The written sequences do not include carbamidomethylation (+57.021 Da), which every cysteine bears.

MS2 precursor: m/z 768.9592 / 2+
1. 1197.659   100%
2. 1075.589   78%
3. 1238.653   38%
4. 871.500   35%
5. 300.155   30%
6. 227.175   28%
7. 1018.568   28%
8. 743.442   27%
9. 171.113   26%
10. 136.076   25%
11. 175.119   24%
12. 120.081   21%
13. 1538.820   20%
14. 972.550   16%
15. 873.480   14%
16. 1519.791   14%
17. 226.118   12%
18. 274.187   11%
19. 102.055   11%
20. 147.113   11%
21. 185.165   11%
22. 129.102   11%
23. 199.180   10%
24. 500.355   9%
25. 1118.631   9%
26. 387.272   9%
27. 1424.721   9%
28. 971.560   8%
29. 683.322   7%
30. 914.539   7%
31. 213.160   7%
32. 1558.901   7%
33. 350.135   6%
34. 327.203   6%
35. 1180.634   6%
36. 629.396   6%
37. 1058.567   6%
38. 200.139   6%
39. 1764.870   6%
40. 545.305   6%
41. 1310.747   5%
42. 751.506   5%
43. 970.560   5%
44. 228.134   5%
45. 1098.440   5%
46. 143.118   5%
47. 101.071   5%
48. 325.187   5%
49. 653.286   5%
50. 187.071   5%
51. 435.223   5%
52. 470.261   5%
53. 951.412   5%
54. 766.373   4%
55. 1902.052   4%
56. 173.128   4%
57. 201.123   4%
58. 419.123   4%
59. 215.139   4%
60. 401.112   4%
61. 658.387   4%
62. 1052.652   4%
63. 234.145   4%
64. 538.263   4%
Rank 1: LLIPQVSQLGAAAQK (confidence 99%)
Monoisotopic mass: 1535.9035 Da
Error: +0.2 ppm
Matched intensity: 27%
Bond coverage: 7 of 14
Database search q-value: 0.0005
Order not fixed by the main ion series: P4-Q5, S7-Q8, G10-Q14
Ions assigned: 101.071 [imm(Q)] | 129.102 [y1-H2O] | 147.113 [y1] | 199.180 [a2] | 227.175 [b2] | 325.187 [internal PQV] | 545.305 [y6] | 658.387 [y7] | 873.480 [y9] | 972.550 [y10] | 1180.634 [y12-NH3] | 1197.659 [y12] | 1310.747 [y13]

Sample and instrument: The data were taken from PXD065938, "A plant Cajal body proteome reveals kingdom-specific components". Species: Nicotiana benthamiana. Sample conditions: material: leaf nuclear fractions and isolated Cajal bodies; extract: fluorescence-activated sorted nuclei and particles, crosslink reversed; method: label-free, Orbitrap Exploris 480, top20 HCD; pooled peak list. The enzyme used for digestion was trypsin. Multiply charged fragments may be listed at their singly charged m/z, since the data were charge-deconvoluted.